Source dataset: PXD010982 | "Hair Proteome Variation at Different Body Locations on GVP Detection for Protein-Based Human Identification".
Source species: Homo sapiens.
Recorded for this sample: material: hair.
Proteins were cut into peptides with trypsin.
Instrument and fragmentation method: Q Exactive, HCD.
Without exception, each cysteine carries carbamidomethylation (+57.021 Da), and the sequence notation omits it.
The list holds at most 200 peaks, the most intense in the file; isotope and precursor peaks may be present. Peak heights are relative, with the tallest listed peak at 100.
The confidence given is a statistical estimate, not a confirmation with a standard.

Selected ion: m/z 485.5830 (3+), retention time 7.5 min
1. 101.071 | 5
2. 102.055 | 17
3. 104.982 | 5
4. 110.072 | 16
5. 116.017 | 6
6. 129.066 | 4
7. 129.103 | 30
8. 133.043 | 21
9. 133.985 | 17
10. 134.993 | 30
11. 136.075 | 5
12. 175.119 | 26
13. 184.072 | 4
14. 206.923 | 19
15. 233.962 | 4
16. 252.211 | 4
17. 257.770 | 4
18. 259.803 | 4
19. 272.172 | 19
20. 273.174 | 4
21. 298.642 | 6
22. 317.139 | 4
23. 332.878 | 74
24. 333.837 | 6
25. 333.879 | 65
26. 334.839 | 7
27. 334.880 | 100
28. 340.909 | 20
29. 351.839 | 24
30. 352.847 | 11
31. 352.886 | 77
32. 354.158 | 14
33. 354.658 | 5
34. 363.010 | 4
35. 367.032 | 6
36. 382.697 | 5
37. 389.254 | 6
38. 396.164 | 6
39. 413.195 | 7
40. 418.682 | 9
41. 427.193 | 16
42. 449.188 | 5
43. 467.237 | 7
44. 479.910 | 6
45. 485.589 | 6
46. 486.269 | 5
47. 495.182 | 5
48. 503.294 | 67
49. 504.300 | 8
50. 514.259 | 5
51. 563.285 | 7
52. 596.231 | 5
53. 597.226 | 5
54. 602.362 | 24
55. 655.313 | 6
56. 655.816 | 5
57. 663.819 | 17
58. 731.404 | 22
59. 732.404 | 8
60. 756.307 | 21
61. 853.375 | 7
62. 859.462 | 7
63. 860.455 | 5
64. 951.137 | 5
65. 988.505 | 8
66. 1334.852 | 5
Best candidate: KSNHEQEVNTLR
Confidence: 99%
PTMs: none | Chemical formula: C59H99N21O22 | Theoretical neutral mass: 1453.7274 Da | Mass error: -0.1 ppm | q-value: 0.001 | Protein's organism: Homo sapiens | Precursor neutral mass: 1453.727 Da | Termini: one end was not made by the enzyme
Explained peaks:
immonium Q	101.071
immonium E	102.055
immonium H	110.072
y1	175.119
b5^2	298.642
b6-NH3^2	354.158
b6-NH3^2+i	354.658
y3	389.254
b7-NH3^2	418.682
b7^2	427.193
b4	467.237
parent-NH3^3	479.910
y4	503.294
y4+i	504.300
y9^2	563.285
y5	602.362
y11-NH3^2	655.313
y11-NH3^2+i	655.816
y11^2	663.819
y6	731.404
y6+i	732.404
b7	853.375
y7	859.462
y8	988.505